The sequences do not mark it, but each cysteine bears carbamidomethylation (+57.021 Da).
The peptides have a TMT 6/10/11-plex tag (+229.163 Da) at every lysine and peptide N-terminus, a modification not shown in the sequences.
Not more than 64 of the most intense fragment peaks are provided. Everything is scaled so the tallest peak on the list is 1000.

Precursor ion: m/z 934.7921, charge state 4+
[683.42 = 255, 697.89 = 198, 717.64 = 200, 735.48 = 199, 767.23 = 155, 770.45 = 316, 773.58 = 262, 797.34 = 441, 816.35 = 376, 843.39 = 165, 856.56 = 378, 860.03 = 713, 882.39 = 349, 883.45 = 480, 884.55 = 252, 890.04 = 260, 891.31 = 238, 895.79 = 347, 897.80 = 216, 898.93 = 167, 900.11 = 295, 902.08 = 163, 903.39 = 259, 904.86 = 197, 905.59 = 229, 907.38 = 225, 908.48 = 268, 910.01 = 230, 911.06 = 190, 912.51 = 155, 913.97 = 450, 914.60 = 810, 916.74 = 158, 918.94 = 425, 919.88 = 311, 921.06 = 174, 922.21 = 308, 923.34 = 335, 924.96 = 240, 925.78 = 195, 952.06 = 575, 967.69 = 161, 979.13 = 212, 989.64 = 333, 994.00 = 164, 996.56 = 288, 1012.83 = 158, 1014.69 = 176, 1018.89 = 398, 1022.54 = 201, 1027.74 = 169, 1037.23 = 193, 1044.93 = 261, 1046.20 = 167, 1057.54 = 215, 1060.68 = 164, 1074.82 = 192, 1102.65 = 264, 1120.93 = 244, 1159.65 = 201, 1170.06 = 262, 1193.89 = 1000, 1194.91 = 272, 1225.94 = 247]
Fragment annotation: 683.42: y6 | 770.45: y7 +S | 883.45: y8 +L | 996.56: y9 +I | 1225.94: y20++ | 1046.20: b12++ | 797.34: b15+++ +INA | 816.35: b16+++ +G | 860.03: b17+++ +M | 952.06: b19+++ +YI | 989.64: b20+++ +L | 1018.89: b21+++ +S | 767.23: y14++ or b9++ | 1102.65: y18++ or b13++ | 1159.65: y10 or b14++ | 884.55: y8 isotope
Peptide: FVEKPQVFVSNKINAGMYILSPAVLQR [confident, 99%]
Mods: only the fixed ones
Elemental formula: C165[13C]12H286N39[15N]3O43S
Calculated monoisotopic mass: 3735.1518 Da
Source protein: Mannose-1-phosphate guanylyltransferase catalytic subunit beta (Gmppb, A6I329)
Taxon: Rattus norvegicus
Precursor neutral mass: 3735.139 Da

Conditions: Derived from Rattus norvegicus. Protease: trypsin. The fragmentation method was CID, and the measurements were made on Orbitrap Fusion Lumos. MS2 resolution: low (0.5 m/z tolerance).